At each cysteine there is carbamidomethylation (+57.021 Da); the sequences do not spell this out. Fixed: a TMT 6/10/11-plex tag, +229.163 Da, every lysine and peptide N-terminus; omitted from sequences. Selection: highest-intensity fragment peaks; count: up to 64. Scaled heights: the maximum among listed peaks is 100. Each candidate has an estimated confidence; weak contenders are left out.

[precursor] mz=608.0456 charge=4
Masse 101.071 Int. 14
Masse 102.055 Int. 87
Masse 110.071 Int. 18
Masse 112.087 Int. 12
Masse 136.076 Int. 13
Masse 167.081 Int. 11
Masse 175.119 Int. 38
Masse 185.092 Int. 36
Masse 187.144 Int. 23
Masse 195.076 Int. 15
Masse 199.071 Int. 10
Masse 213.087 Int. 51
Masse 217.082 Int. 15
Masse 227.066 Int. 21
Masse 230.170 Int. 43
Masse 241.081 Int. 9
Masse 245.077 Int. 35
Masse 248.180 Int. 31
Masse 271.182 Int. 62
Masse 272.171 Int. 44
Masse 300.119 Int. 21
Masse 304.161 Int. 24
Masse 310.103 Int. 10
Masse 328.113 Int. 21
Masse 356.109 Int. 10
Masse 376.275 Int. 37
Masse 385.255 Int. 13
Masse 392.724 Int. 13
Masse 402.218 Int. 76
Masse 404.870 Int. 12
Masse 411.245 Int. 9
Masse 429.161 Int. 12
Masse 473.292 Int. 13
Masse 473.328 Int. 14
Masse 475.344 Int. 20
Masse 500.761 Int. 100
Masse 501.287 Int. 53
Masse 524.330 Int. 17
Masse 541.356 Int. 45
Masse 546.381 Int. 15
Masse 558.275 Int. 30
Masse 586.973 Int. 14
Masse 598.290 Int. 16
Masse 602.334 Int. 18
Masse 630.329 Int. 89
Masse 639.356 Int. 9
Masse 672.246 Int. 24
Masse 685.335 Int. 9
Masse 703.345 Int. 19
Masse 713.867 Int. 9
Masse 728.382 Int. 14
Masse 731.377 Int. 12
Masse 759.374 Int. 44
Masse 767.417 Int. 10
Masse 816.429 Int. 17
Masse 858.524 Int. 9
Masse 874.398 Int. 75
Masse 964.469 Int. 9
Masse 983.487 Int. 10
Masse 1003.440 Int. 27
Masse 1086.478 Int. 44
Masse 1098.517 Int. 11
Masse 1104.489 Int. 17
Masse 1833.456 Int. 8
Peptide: GDVEEDETIPDSEQDIRPR (secure)
Modified residues: only the fixed ones; Precursor mass error: -1.0 ppm; Matched intensity: 77%; Bond coverage: 14 of 18; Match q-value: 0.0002; Protein: Transportin-1 (Tnpo1, Q8BFY9); Location: 328-346; Taxon: Mus musculus; Precursor neutral mass: 2428.153 Da
Annotated peaks: 101.07 immonium Q | 102.06 immonium E | 112.09 immonium R-NH3 | 175.12 y1 | 185.09 int. PD-CO | 199.07 int. SE-H2O | 213.09 int. PD | 217.08 int. SE | 227.07 int. ED-H2O | 230.17 intact tag | 245.08 int. ED | 271.18 y4^2 | 272.17 y2 | 300.12 int. PDS | 392.72 y6^2 | 402.22 b2 | 404.87 y10^3 | 411.25 y3-NH3 | 429.16 int. PDSE | 473.29 a3 | 500.76 y8^2 | 501.29 b3 | 524.33 y4-NH3 | 541.36 y4 | 558.28 y9^2 | 598.29 y10-NH3^2 | 602.33 a4 | 630.33 b4 | 639.36 y5-NH3 | 672.25 int. PDSEQD | 713.87 y12^2 | 731.38 a5 | 759.37 b5 | 767.42 y6-NH3 | 874.40 b6 | 983.49 y8-NH3 | 1003.44 b7 | 1086.48 b8-H2O | 1098.52 y9-NH3 | 1104.49 b8

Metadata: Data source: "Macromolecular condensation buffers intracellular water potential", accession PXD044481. The material is from Mus musculus. The protease here was trypsin. The instrument was Q Exactive, and the fragmentation method was HCD.